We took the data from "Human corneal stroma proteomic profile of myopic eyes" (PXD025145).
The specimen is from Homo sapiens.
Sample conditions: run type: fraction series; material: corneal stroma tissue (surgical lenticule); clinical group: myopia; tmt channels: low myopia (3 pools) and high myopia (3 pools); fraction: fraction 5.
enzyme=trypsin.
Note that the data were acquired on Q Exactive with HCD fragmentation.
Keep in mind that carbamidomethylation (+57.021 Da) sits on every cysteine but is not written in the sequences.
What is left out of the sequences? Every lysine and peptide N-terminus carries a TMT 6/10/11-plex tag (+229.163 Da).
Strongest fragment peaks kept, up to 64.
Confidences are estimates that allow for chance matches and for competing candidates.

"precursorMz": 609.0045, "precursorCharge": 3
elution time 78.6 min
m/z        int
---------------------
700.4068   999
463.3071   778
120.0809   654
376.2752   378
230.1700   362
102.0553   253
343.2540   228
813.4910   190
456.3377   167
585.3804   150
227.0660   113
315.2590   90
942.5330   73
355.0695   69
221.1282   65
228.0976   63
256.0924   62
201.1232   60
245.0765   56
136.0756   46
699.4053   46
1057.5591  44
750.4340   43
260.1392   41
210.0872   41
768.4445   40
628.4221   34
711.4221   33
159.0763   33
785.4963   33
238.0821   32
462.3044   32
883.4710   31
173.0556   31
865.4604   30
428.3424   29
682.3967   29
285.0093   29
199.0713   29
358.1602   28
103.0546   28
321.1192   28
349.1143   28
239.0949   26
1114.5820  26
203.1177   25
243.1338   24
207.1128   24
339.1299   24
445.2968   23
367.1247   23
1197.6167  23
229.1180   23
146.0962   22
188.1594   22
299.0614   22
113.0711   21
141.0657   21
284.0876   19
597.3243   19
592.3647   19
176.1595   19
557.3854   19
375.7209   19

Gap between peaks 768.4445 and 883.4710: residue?
Measured gap 115.0265 versus residue mass 115.0269: a match to aspartate (D).

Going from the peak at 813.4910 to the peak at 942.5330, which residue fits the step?
A difference of 129.0420 is observed; it matches glutamate (E), residue mass 129.0426.

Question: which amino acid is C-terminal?
Lysine, symbol K.

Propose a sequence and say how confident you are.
{"LIEDIEDGTFSK": "99%"}

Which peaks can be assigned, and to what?
700.4068 b4 | 463.3071 y2 | 120.0809 imm(F) | 376.2752 y1 | 230.1700 tag ion | 102.0553 imm(E) | 343.2540 b1 | 813.4910 b5 | 456.3377 b2 | 585.3804 b3 | 227.0660 int ED-H2O | 315.2590 a1 | 942.5330 b6 | 201.1232 int DI-CO | 245.0765 int ED | 1057.5591 b7 | 750.4340 y5-H2O | 768.4445 y5 | 711.4221 y4 | 159.0763 int GT | 785.4963 a5 | 883.4710 y6 | 173.0556 int DG | 865.4604 y6-H2O | 428.3424 a2 | 682.3967 b4-H2O | 358.1602 int IED | 1114.5820 b8 | 243.1338 int IE | 445.2968 y2-H2O | 1197.6167 b9-H2O | 229.1180 int DI | 141.0657 int GT-H2O | 592.3647 y3-H2O | 557.3854 a3 | 375.7209 y5-H2O^2

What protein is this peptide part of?
Mimecan (OGN, P20774), residues 154 to 165.

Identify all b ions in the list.
b1, b2, b3, b4, b5, b6, b7 and b8.

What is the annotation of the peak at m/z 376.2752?
The peak at m/z 376.2752 belongs to y1, i.e. the last residue (K), charge 1+.